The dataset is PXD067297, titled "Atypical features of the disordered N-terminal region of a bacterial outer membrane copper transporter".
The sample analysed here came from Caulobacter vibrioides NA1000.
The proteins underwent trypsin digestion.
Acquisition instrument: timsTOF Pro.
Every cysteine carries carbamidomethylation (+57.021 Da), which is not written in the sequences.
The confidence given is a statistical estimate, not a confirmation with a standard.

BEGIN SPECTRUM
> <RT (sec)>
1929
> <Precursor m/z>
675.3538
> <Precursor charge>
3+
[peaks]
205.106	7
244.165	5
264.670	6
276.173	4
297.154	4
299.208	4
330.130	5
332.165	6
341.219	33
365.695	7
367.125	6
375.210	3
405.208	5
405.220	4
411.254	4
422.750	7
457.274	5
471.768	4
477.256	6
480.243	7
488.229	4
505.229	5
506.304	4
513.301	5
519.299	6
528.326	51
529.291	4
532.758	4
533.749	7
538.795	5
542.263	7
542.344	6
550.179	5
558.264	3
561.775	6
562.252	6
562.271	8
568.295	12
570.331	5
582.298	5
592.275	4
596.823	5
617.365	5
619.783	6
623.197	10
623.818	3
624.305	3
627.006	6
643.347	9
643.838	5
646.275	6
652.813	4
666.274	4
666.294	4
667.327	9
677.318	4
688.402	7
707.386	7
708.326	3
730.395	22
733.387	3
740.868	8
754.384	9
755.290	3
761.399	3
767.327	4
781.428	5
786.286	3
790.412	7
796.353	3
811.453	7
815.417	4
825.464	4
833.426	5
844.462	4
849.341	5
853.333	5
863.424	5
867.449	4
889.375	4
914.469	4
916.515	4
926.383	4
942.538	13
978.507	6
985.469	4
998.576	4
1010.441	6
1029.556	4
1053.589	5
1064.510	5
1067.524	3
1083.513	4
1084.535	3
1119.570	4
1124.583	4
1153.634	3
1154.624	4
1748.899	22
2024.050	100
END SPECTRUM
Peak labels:
m/z 264.670: y4++
m/z 276.173: b2
m/z 365.695: y6++
m/z 405.208: b3
m/z 471.768: y8++
m/z 528.326: y4
m/z 532.758: b9-H2O++
m/z 582.298: b10-H2O++
m/z 596.823: y10++
m/z 623.818: y11-NH3++
m/z 643.347: y5
m/z 730.395: y6
m/z 825.464: y7-H2O
m/z 942.538: y8
m/z 1029.556: y9
m/z 1064.510: b9-H2O
m/z 1748.899: y15
m/z 2024.050: parent
Possible identities:
  FKEINEAYSVLSDPQKR, 0.99
Theoretical neutral mass: 2023.0375 Da
Share of listed intensity explained: 38%
Residues the ladder does not order: F1-K2, I4-A7, V10-L11, P14-R17